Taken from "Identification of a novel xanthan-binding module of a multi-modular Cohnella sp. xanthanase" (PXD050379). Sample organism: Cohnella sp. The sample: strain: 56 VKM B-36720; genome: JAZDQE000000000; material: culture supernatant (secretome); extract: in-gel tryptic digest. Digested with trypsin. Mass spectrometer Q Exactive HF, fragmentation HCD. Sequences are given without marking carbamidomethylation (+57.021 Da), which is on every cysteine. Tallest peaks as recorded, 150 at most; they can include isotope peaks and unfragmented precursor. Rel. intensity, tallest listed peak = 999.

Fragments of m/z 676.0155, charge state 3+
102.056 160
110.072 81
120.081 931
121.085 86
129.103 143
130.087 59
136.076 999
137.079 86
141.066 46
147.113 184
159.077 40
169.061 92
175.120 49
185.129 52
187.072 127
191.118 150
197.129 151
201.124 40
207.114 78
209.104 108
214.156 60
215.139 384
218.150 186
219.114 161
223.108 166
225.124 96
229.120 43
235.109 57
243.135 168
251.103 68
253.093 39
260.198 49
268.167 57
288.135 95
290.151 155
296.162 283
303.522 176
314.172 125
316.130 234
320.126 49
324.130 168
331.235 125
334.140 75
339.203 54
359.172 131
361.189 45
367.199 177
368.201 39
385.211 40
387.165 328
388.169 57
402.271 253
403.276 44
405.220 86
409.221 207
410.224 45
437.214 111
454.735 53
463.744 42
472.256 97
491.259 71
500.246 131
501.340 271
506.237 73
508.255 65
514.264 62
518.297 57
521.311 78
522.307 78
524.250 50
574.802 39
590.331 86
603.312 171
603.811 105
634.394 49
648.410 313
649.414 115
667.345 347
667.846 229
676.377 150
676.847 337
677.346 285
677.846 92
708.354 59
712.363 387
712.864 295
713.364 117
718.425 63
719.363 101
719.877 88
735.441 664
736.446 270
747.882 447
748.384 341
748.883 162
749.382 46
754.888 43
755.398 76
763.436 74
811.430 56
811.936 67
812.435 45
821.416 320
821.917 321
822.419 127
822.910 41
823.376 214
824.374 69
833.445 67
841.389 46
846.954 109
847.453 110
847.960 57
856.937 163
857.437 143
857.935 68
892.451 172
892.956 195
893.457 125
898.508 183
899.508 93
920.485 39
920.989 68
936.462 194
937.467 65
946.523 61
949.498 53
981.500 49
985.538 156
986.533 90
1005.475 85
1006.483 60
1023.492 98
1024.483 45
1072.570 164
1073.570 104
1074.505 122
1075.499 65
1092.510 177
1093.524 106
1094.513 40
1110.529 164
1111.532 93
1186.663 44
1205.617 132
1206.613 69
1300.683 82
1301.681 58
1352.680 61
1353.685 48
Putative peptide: ELAAFAAFGSDLDKVTQSR
Certainty: near certain
Mods: none | Precursor error: +3.9 ppm | Intensity explained: 33% | Cleavages seen: 14 of 18 | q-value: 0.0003 | From protein: ATP synthase subunit alpha (atpA, A0ABT6TVB1) | Protein positions: 391-409 | Residues whose order the peaks leave open: E1-L2, S10-D11, T16-S18
Annotated peaks: 102.06 [a1+], 120.08 [immonium F], 121.09 [immonium F isotope], 175.12 [y1+], 215.14 [a2+], 225.12 [b2-H2O+], 243.14 [b2+], 290.15 [internal AAF], 296.16 [b3-H2O+], 314.17 [b3+], 361.19 [internal AAFA], 367.20 [b4-H2O+], 368.20 [b4-H2O+ isotope], 385.21 [b4+], 491.26 [y4+], 514.26 [b5-H2O+], 574.80 [y10++], 590.33 [y5+], 603.31 [b6+], 712.36 [y13++], 712.86 [y13++ isotope], 713.36 [y13++ 2nd isotope], 718.43 [y6+], 747.88 [y14++], 748.38 [y14++ isotope], 748.88 [y14++ 2nd isotope], 749.38 [y14++ 3rd isotope], 821.42 [b8+], 822.42 [b8+ isotope], 833.45 [y7+], 856.94 [y16++], 857.44 [y16++ isotope], 857.94 [y16++ 2nd isotope], 892.45 [y17++], 892.96 [y17++ isotope], 893.46 [y17++ 2nd isotope], 946.52 [y8+], 1205.62 [y11+], 1206.61 [y11+ isotope], 1352.68 [y12+], 1353.69 [y12+ isotope]